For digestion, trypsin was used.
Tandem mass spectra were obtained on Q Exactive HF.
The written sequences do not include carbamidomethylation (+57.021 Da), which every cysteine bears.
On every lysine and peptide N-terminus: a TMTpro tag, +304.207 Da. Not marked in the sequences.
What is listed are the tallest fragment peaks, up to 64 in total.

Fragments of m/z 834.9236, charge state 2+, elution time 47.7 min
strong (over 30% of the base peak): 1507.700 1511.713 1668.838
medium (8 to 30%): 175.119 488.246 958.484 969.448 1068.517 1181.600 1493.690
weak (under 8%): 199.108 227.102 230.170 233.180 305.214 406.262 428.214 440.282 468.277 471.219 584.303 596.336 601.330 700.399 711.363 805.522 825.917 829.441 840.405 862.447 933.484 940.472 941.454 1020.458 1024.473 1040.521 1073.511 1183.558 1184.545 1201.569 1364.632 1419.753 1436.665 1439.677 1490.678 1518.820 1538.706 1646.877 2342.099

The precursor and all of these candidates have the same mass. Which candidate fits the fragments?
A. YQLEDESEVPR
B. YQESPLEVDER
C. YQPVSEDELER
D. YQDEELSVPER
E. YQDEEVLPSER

Answer: E

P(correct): 99%
Peak identities: 175.119 = y1 | 305.214 = tag ion | 440.282 = a1 | 468.277 = b1 | 471.219 = y4-NH3 | 488.246 = y4 | 584.303 = y5-NH3 | 596.336 = b2 | 601.330 = y5 | 700.399 = y6 | 711.363 = b3 | 825.917 = precursor-H2O++ | 829.441 = y7 | 840.405 = b4 | 940.472 = y8-H2O | 941.454 = y8-NH3 | 958.484 = y8 | 969.448 = b5 | 1040.521 = a6 | 1068.517 = b6 | 1073.511 = y9 | 1181.600 = b7 | 1183.558 = y10-H2O | 1184.545 = y10-NH3 | 1201.569 = y10 | 1668.838 = precursor